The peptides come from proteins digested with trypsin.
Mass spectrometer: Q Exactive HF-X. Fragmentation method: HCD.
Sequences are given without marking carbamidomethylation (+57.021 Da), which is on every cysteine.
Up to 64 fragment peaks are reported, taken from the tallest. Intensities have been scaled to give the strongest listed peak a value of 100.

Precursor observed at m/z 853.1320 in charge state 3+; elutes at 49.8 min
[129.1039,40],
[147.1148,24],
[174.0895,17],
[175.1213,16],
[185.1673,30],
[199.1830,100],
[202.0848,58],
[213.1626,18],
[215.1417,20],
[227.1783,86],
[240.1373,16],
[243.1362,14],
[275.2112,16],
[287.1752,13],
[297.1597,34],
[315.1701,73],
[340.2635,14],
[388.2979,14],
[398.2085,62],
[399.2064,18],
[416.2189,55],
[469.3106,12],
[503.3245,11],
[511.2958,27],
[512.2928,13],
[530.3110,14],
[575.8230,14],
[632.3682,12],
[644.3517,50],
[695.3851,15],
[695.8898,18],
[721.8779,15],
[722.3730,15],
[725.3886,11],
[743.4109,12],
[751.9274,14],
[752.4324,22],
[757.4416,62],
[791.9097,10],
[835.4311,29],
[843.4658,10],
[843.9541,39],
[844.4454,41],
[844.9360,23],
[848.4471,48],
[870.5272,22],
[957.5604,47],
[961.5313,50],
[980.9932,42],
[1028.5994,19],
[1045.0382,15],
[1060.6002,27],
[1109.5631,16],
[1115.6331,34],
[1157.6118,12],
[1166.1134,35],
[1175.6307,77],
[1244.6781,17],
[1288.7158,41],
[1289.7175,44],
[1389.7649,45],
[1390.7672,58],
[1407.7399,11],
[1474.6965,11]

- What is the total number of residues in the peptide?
  The peptide has 22 residues.

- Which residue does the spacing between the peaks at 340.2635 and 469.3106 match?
  For a gap of 129.0471, the match is glutamate (E), with residue mass 129.0426.

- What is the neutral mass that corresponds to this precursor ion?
  2556.374 Da [(m/z − 1.00728) × 3].

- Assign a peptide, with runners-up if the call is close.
  LIIEKPFGHDYESASILNNQIR (near certain)

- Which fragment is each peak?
  175.1213 -> y1, 199.1830 -> a2, 227.1783 -> b2, 340.2635 -> b3, 469.3106 -> b4, 530.3110 -> y4, 575.8230 -> b10++, 644.3517 -> y5, 721.8779 -> b12++, 722.3730 -> b12++ 13C, 757.4416 -> y6, 791.9097 -> b14-H2O++, 835.4311 -> b15-H2O++, 870.5272 -> y7, 957.5604 -> y8, 980.9932 -> y17++, 1028.5994 -> y9, 1045.0382 -> y18++, 1109.5631 -> y19++, 1115.6331 -> y10, 1166.1134 -> y20++, 1244.6781 -> y11, 1407.7399 -> y12
Further peaks fit a co-eluting peptide: NSLTIDVLSEEDLKK, 2+, precursor 852.47. Ions: 147.1148 -> y1, 202.0848 -> b2, 275.2112 -> y2, 315.1701 -> b3, 388.2979 -> y3, 416.2189 -> b4, 503.3245 -> y4, 632.3682 -> y5, 848.4471 -> y7, 961.5313 -> y8, 1060.6002 -> y9, 1175.6307 -> y10, 1288.7158 -> y11, 1389.7649 -> y12